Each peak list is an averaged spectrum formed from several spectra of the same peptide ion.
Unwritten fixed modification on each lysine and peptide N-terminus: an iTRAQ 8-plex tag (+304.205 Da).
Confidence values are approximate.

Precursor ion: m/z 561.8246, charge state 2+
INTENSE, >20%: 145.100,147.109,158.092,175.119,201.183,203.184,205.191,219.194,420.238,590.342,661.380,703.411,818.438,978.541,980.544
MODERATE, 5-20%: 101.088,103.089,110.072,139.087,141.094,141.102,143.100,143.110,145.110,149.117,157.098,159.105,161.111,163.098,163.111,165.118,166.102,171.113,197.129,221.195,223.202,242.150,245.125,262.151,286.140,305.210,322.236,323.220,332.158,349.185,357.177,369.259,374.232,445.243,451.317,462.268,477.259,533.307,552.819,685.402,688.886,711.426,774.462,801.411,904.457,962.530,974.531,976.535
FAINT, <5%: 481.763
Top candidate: DGLALSSR (prob. 99%)
Modified residues: only the fixed ones
Molecular formula: C40[13C]7H83N14[15N]O16
Intensity explained: 40%
Cleavages seen: 7 of 7
Protein: Pantothenate synthetase (panC, P31663)
Protein positions: 182-189
Residues whose order the peaks leave open: none
Peak annotations: 703.411 (y7), 175.119 (y1), 420.238 (b1), 661.380 (b4), 590.342 (b3), 158.092 (y1-NH3), 245.125 (y2-NH3), 552.819 (p-H2O++), 533.307 (y5), 477.259 (b2), 332.158 (y3-NH3), 305.210 (tag ion), 774.462 (b5), 349.185 (y3), 262.151 (y2), 242.150 (int(GLA)), 462.268 (y4), 685.402 (y7-H2O), 445.243 (y4-NH3)

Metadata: The biological material was derived from Escherichia coli. Ion dissociation was performed by HCD.